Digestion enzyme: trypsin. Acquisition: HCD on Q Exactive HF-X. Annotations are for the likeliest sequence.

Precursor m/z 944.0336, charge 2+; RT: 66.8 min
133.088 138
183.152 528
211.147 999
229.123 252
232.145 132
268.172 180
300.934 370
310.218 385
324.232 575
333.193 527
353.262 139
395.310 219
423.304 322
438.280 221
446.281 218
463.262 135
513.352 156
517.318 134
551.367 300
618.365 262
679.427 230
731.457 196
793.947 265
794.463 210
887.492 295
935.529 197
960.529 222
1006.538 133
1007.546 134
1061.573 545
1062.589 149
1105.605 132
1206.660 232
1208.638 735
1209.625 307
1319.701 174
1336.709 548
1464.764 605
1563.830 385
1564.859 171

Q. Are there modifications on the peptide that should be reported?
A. No reportable modification.

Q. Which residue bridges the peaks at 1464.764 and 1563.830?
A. Observed difference: 99.066. Matching residue: valine (V). Residue mass: 99.068.

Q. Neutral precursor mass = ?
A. Using (m/z − 1.00728) × 2, the mass is 1886.053 Da.

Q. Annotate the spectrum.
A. 232.145 -> y2 +GR, 333.193 -> y3 +T, 446.281 -> y4 +I, 517.318 -> y5 +A, 618.365 -> y6 +T, 731.457 -> y7 +I, 960.529 -> y9 +ND, 1061.573 -> y10 +T, 1208.638 -> y11 +F, 1336.709 -> y12 +Q, 1464.764 -> y13 +Q, 1563.830 -> y14 +V, 887.492 -> y16 2+ +PI, 211.147 -> b2 +LP, 324.232 -> b3 +I, 423.304 -> b4 +V, 551.367 -> b5 +Q, 679.427 -> b6 +Q, 183.152 -> a2, 395.310 -> a4, 935.529 -> prec-NH3 2+, 229.123 -> int. DI, 310.218 -> int. PIV, 438.280 -> int. PIVQ

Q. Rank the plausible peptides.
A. LPIVQQFTNDITAITGR
Confidence in the match: confident

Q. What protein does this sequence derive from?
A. Cell shape-determining protein MreC (mreC, A0AAW8RB56, Carnobacterium divergens), residues 34 to 50 (not unique: other genes encoding it, 1).

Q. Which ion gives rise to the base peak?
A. m/z 211.147 = b2; the first 2 residues (LP), charge 1+.